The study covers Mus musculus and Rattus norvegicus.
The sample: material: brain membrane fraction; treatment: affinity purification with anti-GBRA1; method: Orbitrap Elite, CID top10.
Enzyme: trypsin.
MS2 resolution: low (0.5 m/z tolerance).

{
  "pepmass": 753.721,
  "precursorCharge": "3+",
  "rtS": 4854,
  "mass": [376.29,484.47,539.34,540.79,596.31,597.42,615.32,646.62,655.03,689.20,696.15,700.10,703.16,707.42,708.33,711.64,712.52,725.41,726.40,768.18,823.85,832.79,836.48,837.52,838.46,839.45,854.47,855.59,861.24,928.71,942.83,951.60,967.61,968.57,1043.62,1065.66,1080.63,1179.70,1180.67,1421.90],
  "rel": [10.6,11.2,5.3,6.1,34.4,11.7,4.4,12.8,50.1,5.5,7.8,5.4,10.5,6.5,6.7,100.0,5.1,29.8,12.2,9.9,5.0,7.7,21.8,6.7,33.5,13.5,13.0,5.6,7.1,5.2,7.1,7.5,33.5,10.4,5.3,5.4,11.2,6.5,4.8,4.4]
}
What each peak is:
mz,ion
376.29,y(3)
539.34,y(4)
596.31,y(5)
725.41,y(6)
838.46,y(7)
951.60,y(8)
1065.66,y(9)
1179.70,y(10)
854.47,b(8)
484.47,b(9)(2+)
540.79,b(10)(2+)
655.03,b(12)(2+)
1421.90,b(13)
711.64,b(13)(2+)
768.18,b(14)(2+)
832.79,b(15)(2+)
861.24,b(16)(2+)
942.83,b(17)(2+)
707.42,y(6)-H2O
708.33,y(6)-NH3
836.48,b(8)-H2O
967.61,b(9) or y(17)(2+)
1080.63,b(10) or y(19)(2+)
597.42,y(5) 13C
726.40,y(6) 13C
837.52,b(8)-H2O 13C
839.45,y(7) 13C
855.59,b(8) 13C
1180.67,y(10) 13C
Putative peptide: VPEGD(cam)VTVILNNLLEGYDNK, doubtful; else VPE(cam)GDVTVILNNLLEGYDNK, doubtful; else (cam)-VPEGDVTVILNNLLEGYDNK, doubtful
The peaks do not settle the modification site.